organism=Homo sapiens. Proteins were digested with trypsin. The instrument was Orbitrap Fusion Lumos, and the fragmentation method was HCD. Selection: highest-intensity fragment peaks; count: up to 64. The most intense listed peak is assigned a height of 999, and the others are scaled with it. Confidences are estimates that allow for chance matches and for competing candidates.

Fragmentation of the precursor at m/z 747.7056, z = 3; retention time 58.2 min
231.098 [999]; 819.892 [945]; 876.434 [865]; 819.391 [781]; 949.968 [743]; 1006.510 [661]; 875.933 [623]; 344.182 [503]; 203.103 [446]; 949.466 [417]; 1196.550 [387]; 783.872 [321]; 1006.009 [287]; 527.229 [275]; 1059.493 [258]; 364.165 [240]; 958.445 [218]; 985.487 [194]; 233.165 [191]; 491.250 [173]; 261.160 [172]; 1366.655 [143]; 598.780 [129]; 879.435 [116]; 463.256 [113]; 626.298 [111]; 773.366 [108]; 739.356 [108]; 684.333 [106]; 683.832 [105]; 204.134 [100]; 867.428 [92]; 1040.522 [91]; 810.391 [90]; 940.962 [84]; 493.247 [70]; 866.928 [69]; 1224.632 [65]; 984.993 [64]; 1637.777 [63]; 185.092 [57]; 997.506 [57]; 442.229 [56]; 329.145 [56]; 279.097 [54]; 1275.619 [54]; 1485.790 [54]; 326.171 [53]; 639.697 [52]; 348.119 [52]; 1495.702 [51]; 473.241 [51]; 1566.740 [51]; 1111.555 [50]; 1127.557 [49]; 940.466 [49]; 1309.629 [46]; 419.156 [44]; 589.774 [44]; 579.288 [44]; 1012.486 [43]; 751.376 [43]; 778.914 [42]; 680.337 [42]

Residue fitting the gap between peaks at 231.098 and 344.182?
Measured gap 113.084 versus residue mass 113.084: a match to leucine or isoleucine (L/I).

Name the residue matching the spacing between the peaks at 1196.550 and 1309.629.
The two peaks differ by 113.079; this matches leucine or isoleucine (L/I), residue mass 113.084.

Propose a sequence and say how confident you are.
{"TELFIAAEGIHTGQFVYC[Carbamidomethyl]GK": "confident"}

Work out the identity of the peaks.
ion	m/z
b_2	231.098
y_15 2+ 13C	819.892
y_16 2+ 13C	876.434
y_15 2+	819.391
y_17 2+ 13C	949.968
y_18 2+ 13C	1006.510
y_16 2+	875.933
b_3	344.182
a_2	203.103
y_17 2+	949.466
y_10	1196.550
y_14 2+	783.872
y_18 2+	1006.009
y_4	527.229
y_9	1059.493
y_3	364.165
y_8	958.445
internal LF-CO	233.165
b_4	491.250
internal LF	261.160
y_12	1366.655
y_10 2+	598.780
a_4	463.256
y_5	626.298
y_6	773.366
y_12 2+ 13C	684.333
y_12 2+	683.832
y_2	204.134
y_16-H2O 2+ 13C	867.428
y_15-H2O 2+	810.391
y_17-NH3 2+	940.962
y_16-H2O 2+	866.928
y_15	1637.777
internal AAEG	329.145
b_3-H2O	326.171
y_13	1495.702
b_4-H2O	473.241
y_14	1566.740
y_17-H2O 2+	940.466
y_11	1309.629
y_10-H2O 2+	589.774